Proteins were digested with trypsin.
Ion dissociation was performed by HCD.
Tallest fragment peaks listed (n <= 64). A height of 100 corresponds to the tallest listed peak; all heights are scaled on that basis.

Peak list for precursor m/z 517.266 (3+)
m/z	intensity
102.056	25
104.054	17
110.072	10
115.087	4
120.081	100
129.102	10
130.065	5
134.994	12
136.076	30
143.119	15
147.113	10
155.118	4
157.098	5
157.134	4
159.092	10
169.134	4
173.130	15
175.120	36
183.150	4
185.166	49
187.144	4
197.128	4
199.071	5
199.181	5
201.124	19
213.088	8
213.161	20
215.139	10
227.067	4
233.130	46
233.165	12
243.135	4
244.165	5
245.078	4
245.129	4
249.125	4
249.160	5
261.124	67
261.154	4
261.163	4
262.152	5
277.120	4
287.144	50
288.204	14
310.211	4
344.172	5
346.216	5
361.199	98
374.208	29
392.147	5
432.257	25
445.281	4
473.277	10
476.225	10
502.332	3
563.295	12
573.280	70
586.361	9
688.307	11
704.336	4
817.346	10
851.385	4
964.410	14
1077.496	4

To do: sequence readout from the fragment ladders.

Precursor neutral mass is 1548.776 Da (m/z 517.266, charge state 3+).

y series (read from the C-terminus; start 19.018, water plus a proton):
y1 175.120: +156.102 = R
y2 361.199: +186.079 = W
y3 476.225: +115.026 = D
y4 573.280: +97.055 = P
y5 688.307: +115.027 = D
y6 817.346: +129.039 = E
y7 964.410: +147.064 = F
y8 1077.496: +113.086 = L/I
How far from the last y ion to MH+? 472.29 = a gap (residues unknown)

Stepping through the b ions from the N-terminus, beginning from a proton (1.007):
b2 213.161: +212.154 = a gap that may be L/I + V (this step gives no order)
b3 310.211: +97.050 = P
b4 473.277: +163.066 = Y
b5 586.361: +113.084 = L/I

These steps get as far as (212.154 Da)PYLFEDPDWR, leaving the gaps open. I and L are not distinguished.

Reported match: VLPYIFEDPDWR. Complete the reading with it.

212.154 = VL (calculated 212.152)
Whole peptide: calculated 1548.761 Da, measured 1548.776.

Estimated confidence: high, 99%
Peak annotations: Imm-E (102.056), Imm-F (120.081), Imm-Y (136.076), Imm-W (159.092), y1 (175.120), a2 (185.166), int(DP) (213.088), b2 (213.161), int(ED-H2O) (227.067), int(PY-CO) (233.130), int(IF-CO) (233.165), int(ED) (245.078), int(FE-CO) (249.125), int(PY) (261.124), int(IF) (261.163), int(FE) (277.120), y4++ (287.144), b3 (310.211), y2-NH3 (344.172), y2 (361.199), int(LPY) (374.208), int(FED) (392.147), a4 (445.281), b4 (473.277), y3 (476.225), y4 (573.280), b5 (586.361), y5 (688.307), y6 (817.346), y7 (964.410), y8 (1077.496)